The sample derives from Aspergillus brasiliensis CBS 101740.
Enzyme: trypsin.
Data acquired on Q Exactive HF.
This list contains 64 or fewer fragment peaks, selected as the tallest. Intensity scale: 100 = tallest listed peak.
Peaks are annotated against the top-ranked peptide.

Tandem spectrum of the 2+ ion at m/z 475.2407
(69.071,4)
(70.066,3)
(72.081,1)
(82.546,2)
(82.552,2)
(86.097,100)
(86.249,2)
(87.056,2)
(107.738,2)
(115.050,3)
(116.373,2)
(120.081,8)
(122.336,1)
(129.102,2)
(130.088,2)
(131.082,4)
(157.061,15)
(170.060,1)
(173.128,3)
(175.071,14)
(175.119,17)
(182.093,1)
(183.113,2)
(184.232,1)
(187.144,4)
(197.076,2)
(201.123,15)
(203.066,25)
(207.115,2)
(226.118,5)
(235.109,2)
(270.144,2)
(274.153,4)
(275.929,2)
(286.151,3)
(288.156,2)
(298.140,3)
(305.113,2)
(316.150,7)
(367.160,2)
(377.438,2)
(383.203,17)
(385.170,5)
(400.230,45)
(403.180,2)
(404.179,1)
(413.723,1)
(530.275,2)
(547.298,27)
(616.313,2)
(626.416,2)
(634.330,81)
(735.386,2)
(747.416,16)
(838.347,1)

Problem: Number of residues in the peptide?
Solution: Peptide length = 8 residues.

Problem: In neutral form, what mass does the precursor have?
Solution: Subtract 1.00728 from the m/z and multiply the result by 2: 948.467 Da.

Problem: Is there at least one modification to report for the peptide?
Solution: No, none to report.

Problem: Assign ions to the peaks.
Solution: y1 +R 175.119; y3 +PQ 400.230; y4 +F 547.298; y4++ 274.153; y5 +S 634.330; y6 +I 747.416; b2 +SD 203.066; b3 +I 316.150; b4 +S 403.180; y2-NH3 286.151; y3-NH3 383.203; y4-NH3 530.275; y5-H2O 616.313; b3-H2O 298.140; b4-H2O 385.170; a2 175.071; a3 288.156; int(IS-CO) 173.128; int(IS-H2O) 183.113; int(IS) 201.123; int(SF-CO) 207.115; int(PQ) 226.118; int(SF) 235.109; imm. P 70.066; imm. L/I 86.097; imm. F 120.081

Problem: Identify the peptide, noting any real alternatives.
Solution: {"SDISFPQR": "99%"}

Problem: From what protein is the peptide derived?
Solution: Nephrocystin 3-like N-terminal domain-containing protein (ASPBRDRAFT_162737, A0A1L9U5M6), residues 826 to 833.

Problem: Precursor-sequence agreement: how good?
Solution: A theoretical m/z of 475.2405 puts the error at +0.4 ppm.

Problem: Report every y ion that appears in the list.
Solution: y1, y3, y4, y5 and y6.